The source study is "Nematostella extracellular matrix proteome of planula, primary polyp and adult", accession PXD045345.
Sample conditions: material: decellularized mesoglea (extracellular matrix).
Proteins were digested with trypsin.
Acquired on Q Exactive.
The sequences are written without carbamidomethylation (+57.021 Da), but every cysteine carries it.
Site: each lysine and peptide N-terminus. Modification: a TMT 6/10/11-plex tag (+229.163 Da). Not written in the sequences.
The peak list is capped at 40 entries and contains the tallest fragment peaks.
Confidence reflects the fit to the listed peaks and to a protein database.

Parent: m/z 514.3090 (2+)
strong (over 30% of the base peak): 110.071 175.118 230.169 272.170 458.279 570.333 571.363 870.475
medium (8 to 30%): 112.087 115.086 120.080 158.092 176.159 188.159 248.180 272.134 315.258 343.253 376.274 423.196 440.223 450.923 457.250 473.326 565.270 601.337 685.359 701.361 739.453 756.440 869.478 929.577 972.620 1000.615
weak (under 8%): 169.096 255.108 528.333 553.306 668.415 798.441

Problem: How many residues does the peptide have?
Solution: The peptide has 7 residues.

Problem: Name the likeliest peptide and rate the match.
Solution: {"IDIPANR": "high, 99%"}

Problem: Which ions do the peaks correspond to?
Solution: 112.087 [immonium R-NH3], 158.092 [y1-NH3+], 169.096 [int. PA], 175.118 [y1+], 230.169 [whole tag], 272.134 [y2-NH3+], 315.258 [a1+], 343.253 [b1+], 440.223 [y4-NH3+], 457.250 [y4+], 458.279 [b2+], 553.306 [y5-NH3+], 570.333 [y5+], 571.363 [b3+], 668.415 [b4+], 685.359 [y6+], 739.453 [b5+]

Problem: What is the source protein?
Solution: Phenylalanine--tRNA ligase beta subunit (NEMVEDRAFT_v1g188942, A7SEN4), residues 58 to 64.

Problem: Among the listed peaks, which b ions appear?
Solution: b1, b2, b3, b4 and b5.

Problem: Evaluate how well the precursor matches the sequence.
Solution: Theoretical m/z 514.3085; mass error +0.9 ppm.

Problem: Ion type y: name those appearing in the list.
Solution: y1, y4, y5 and y6.